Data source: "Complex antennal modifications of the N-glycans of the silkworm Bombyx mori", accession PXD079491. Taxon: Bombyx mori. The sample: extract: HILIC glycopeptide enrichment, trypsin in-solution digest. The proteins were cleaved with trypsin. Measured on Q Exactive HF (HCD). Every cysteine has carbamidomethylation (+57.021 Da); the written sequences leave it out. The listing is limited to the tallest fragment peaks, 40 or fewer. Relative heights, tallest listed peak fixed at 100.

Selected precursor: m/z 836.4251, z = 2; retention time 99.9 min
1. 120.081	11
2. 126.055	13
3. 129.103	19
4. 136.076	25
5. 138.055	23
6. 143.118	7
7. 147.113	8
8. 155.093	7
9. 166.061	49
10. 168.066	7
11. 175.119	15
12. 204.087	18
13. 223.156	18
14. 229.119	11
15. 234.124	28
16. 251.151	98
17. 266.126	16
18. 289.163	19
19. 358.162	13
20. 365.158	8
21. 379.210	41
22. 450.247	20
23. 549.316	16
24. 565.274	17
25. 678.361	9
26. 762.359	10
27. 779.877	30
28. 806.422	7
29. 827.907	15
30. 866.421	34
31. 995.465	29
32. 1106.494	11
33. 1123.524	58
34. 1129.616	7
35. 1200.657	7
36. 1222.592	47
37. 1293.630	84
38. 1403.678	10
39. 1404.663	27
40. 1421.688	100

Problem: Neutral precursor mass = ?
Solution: 1670.836 Da = 2 × (m/z − 1.00728).

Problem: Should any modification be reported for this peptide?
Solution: No, none to report.

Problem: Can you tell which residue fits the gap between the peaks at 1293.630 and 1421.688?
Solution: gap=128.058; residue=glutamine (Q); residue mass=128.059

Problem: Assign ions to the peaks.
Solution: {"120.081": "imm. F", "175.119": "y1", "223.156": "a2", "251.151": "b2", "266.126": "int. HQ", "289.163": "y2", "379.210": "b3", "450.247": "b4", "549.316": "b5", "565.274": "y4", "678.361": "y5", "779.877": "y13++", "806.422": "b7", "827.907": "parent-NH3++", "866.421": "y7", "995.465": "y8", "1106.494": "y9-NH3", "1123.524": "y9", "1222.592": "y10", "1293.630": "y11", "1403.678": "y12-H2O", "1404.663": "y12-NH3", "1421.688": "y12"}

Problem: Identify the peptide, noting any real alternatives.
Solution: IHQAVQEGMIFENR
Certainty: near certain, 99%